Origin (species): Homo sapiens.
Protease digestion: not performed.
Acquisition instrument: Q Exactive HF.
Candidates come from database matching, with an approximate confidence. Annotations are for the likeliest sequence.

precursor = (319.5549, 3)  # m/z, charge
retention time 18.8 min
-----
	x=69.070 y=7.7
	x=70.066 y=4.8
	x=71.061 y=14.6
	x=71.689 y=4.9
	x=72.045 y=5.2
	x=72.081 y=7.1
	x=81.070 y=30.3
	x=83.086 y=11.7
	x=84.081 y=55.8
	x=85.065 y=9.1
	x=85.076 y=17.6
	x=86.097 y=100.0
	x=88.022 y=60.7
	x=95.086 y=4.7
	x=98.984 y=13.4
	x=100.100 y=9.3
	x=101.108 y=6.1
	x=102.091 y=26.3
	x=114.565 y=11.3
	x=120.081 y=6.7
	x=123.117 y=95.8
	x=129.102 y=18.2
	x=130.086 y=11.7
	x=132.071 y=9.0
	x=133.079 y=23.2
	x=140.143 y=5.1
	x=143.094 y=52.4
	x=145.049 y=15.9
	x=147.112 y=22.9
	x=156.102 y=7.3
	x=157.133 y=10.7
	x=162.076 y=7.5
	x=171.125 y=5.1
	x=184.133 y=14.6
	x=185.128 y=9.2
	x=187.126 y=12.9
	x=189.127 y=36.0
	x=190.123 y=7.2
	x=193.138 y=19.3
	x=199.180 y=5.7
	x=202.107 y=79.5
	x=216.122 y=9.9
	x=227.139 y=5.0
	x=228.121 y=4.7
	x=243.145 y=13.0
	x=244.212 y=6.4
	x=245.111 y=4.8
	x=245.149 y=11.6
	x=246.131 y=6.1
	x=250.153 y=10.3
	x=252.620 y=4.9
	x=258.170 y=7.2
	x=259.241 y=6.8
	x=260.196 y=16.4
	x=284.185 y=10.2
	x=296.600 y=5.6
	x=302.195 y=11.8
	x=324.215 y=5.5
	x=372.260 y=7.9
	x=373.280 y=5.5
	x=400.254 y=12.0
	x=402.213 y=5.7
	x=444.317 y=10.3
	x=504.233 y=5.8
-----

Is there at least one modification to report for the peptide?
No.

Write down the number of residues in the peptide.
Residue count: 9.

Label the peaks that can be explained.
mz,ion
84.081,immonium K-NH3
86.097,immonium L/I
101.108,a1
129.102,y1-H2O
130.086,y1-NH3
147.112,y1
260.196,y2
372.260,a4
373.280,y3
400.254,b4
444.317,y4

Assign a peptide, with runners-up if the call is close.
KISALALLK
P(correct): 99%

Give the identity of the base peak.
The identity of the m/z 86.097 peak is immonium L/I: the immonium ion of leucine or isoleucine.